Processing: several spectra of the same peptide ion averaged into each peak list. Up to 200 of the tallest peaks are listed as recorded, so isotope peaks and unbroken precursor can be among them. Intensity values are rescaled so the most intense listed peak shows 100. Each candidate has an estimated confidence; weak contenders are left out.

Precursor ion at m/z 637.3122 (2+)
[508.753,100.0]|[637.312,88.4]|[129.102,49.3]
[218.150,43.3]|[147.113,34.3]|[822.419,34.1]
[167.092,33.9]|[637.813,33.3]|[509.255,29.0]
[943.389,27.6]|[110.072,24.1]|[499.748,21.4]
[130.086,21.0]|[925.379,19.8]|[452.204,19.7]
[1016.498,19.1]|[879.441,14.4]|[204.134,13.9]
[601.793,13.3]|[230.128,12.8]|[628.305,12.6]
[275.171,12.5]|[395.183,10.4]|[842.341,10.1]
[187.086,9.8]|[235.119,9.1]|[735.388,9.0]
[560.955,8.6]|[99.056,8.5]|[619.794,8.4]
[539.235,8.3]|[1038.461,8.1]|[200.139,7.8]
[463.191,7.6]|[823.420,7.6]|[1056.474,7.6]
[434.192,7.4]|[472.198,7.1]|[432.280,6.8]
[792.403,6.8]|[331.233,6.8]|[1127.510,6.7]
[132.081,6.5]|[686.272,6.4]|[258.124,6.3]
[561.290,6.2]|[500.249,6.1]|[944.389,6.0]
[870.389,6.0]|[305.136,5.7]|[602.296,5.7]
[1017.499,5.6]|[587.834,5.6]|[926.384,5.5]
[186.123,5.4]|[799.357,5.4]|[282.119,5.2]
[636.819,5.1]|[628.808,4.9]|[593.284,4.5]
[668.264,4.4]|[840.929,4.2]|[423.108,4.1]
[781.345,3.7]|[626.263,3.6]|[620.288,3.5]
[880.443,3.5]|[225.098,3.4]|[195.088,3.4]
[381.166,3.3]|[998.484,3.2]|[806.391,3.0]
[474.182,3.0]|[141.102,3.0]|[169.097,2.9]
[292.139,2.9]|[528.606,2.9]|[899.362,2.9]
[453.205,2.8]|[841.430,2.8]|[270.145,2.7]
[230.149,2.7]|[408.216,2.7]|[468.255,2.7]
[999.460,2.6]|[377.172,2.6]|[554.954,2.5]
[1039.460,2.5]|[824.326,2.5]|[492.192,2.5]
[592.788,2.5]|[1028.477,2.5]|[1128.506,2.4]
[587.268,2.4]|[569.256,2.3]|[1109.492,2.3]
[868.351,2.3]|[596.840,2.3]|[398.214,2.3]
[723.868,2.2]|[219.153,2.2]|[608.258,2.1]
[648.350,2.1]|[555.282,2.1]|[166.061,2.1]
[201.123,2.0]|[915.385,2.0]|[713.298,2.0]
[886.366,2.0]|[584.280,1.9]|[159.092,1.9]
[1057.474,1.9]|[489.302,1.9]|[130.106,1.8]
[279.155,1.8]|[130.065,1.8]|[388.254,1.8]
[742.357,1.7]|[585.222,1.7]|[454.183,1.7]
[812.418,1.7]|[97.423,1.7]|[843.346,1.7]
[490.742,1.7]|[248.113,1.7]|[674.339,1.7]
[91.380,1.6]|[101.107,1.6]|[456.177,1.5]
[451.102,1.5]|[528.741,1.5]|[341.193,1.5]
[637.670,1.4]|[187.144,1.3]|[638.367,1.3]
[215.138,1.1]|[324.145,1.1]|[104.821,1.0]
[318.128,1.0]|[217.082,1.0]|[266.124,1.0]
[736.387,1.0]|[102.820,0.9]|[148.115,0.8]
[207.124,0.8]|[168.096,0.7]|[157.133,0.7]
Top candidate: AWHS[Carbamidomethyl]SSETIAK (firm)
Calculated monoisotopic mass: 1272.6099 Da | Explained intensity: 68% | Protein: Alkyl hydroperoxide reductase C (ahpC, P0AE08) | Organism: Escherichia coli
Labelled peaks:
101.107 imm(K)
110.072 imm(H)
129.102 y1-H2O
130.086 y1-NH3
130.106 y1-H2O isotope
147.113 y1
148.115 y1 isotope
159.092 imm(W)
187.144 int TI-CO
200.139 y2-H2O
201.123 y2-NH3
215.138 int TI
217.082 int SE
218.150 y2
219.153 y2 isotope
230.128 a2
258.124 b2
282.119 int HS[Carbamidomethyl]
318.128 int SET
324.145 int WH
331.233 y3
377.172 b3-H2O
395.183 b3
432.280 y4
456.177 int HS[Carbamidomethyl]SS
463.191 b8-H2O 2+
472.198 b8 2+
499.748 y9-H2O 2+
500.249 y9-H2O 2+ isotope
508.753 y9 2+
509.255 y9 2+ isotope
528.741 b9 2+
539.235 b4
592.788 y10-H2O 2+
593.284 y10-NH3 2+
601.793 y10 2+
602.296 y10 2+ isotope
608.258 b5-H2O
626.263 b5
628.305 prec-H2O 2+
628.808 prec-H2O 2+ isotope
637.312 prec 2+
637.813 prec 2+ isotope
648.350 y6
713.298 b6
735.388 y7
736.387 y7 isotope
824.326 b7-H2O
842.341 b7
843.346 b7 isotope
879.441 y8
880.443 y8 isotope
915.385 a8
925.379 b8-H2O
926.384 b8-H2O isotope
943.389 b8
944.389 b8 isotope
998.484 y9-H2O
1016.498 y9
1017.499 y9 isotope
1028.477 a9
1038.461 b9-H2O
1039.460 b9-H2O isotope
1056.474 b9
1057.474 b9 isotope
1109.492 b10-H2O
1127.510 b10
1128.506 b10 isotope

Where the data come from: Sampled organism(s): Escherichia coli. The fragments were produced by HCD.